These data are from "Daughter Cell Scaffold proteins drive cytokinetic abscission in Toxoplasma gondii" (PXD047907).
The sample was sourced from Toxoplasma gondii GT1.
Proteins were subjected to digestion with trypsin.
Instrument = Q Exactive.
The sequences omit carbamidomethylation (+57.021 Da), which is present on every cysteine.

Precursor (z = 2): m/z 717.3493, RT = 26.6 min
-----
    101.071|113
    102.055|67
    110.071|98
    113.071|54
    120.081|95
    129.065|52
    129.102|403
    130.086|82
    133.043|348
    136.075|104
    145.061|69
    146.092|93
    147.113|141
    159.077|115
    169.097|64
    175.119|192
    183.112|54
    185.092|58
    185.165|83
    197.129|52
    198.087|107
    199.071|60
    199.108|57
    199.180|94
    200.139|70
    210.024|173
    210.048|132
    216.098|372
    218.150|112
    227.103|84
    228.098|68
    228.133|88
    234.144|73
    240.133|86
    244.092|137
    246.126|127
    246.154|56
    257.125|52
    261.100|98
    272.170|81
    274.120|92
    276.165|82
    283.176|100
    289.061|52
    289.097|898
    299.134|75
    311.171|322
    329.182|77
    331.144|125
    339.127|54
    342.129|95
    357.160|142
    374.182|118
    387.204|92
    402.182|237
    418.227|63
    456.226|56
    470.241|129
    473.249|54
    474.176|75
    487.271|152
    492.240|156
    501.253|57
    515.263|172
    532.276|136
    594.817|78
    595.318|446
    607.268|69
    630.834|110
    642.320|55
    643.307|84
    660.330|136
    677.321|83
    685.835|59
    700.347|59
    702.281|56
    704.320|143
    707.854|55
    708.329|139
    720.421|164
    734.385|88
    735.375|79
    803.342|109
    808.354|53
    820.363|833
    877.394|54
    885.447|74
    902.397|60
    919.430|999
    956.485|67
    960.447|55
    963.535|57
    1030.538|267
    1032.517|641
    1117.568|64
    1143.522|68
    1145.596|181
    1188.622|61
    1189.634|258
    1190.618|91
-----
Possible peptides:
* AGCLLVCQNAEAK - 99%
Modifications: only the fixed ones
Precursor mass error: +2.6 ppm
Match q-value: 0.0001
Taxon: Toxoplasma gondii
Precursor neutral mass: 1432.684 Da
Order taken from the database: A1-G2, A10-E11
Interpreted peaks:
y8: 919.430
b3: 289.097
y7: 820.363
y9: 1032.517
y1-H2O: 129.102
imm C(cam): 133.043
b4: 402.182
y10: 1145.596
b5: 515.263
a5: 487.271
y1: 147.113
y5: 532.276
y6: 660.330
int(GCL): 331.144
a2: 101.071
y2: 218.150
y7-NH3: 803.342
a3: 261.100
int(CLL): 387.204
y6-NH3: 643.307
y1-NH3: 130.086
y3-H2O: 329.182
int(CQNA): 474.176
y2-H2O: 200.139
imm E: 102.055
y4: 418.227
y8-NH3: 902.397
y6-H2O: 642.320
b2: 129.065